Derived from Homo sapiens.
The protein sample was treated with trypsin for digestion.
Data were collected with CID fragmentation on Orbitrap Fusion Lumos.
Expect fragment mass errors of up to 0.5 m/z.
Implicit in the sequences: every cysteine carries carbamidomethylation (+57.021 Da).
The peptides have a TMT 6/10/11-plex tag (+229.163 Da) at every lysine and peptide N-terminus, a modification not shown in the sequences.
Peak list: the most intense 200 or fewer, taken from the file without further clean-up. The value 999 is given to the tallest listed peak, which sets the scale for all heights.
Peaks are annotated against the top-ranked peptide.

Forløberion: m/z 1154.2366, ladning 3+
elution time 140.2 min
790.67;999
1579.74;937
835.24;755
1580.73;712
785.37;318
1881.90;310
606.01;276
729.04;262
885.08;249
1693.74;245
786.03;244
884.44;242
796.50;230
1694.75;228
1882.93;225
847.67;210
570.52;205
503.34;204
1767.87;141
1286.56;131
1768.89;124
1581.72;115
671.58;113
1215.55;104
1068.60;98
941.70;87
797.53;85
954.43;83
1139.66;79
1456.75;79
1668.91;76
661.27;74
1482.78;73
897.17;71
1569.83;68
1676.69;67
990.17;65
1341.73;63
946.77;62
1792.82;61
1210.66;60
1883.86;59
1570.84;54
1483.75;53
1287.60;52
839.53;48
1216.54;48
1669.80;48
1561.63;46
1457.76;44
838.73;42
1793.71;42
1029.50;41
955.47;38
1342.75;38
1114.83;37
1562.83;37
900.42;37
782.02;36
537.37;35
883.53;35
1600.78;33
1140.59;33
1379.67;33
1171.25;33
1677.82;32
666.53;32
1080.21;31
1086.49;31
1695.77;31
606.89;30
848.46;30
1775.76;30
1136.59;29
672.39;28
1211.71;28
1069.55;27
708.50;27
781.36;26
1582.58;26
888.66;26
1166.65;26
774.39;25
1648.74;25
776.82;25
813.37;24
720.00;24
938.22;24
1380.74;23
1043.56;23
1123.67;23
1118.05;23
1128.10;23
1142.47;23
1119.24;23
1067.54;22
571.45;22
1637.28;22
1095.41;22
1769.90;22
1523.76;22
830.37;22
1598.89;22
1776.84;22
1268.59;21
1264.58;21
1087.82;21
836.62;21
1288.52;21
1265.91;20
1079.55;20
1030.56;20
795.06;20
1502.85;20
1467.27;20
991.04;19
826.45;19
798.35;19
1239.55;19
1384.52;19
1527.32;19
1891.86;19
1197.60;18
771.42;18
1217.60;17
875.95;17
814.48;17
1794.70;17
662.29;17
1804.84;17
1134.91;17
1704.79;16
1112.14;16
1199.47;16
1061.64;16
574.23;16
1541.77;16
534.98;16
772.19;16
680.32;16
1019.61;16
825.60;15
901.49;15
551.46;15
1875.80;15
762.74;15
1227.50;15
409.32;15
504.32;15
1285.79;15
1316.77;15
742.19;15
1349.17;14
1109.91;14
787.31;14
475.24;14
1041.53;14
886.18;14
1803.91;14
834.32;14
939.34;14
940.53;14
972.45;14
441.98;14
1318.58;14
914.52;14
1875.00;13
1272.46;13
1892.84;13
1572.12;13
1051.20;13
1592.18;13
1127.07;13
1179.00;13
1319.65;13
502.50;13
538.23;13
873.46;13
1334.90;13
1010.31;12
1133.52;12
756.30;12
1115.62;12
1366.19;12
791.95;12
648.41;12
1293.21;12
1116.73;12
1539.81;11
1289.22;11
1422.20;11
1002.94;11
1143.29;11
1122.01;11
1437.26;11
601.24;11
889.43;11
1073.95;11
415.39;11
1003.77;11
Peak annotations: 537.37 [y4]; 813.37 [y6]; 900.42 [y7]; 1029.50 [y8]; 1215.55 [y10]; 1286.56 [y11]; 1482.78 [y13]; 1579.74 [y14]; 790.67 [y14++]; 1693.74 [y15]; 847.67 [y15++]; 1792.82 [y16]; 503.34 [b2]; 796.50 [b5]; 883.53 [b6]; 1068.60 [b8]; 1139.66 [b9]; 570.52 [b9++]; 1210.66 [b10]; 606.01 [b10++]; 1341.73 [b11]; 671.58 [b11++]; 1456.75 [b12]; 729.04 [b12++]; 1569.83 [b13]; 785.37 [b13++]; 1668.91 [b14]; 835.24 [b14++]; 1767.87 [b15]; 884.44 [b15++]; 1881.90 [b16]; 941.70 [b16++]; 990.17 [b17++]; 1123.67 [b20++]; 1268.59 [y11-H2O]; 504.32 [b2 M+1]; 538.23 [y4 M+1]; 797.53 [b5 M+1]; 901.49 [y7 M+1]; 1030.56 [y8 M+1]; 1069.55 [b8 M+1]; 1211.71 [b10 M+1]; 1216.54 [y10 M+1]; 1287.60 [y11 M+1]; 1342.75 [b11 M+1]; 1457.76 [b12 M+1]; 1483.75 [y13 M+1]; 1570.84 [b13 M+1]; 1580.73 [y14 M+1]; 1669.80 [b14 M+1]; 1694.75 [y15 M+1]; 1768.89 [b15 M+1]; 1793.71 [y16 M+1]; 1882.93 [b16 M+1]
Matches:
* LCPPVSGQAAMDIVVNPPVAGEESFEQFSR (confidence 99%)
Elemental formula: C149[13C]4H239N38[15N]O48S2; Mass error: -3.6 ppm; Bonds covered: 19 of 29; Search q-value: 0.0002; Source protein: Alanine aminotransferase 2 (GPT2, Q8TD30); Protein positions: 375-404; Species: Homo sapiens; Residues whose order the peaks leave open: L1-C2, P3-V5, G7-Q8, P18-V19, G21-E22, F25-E26, Q27-R30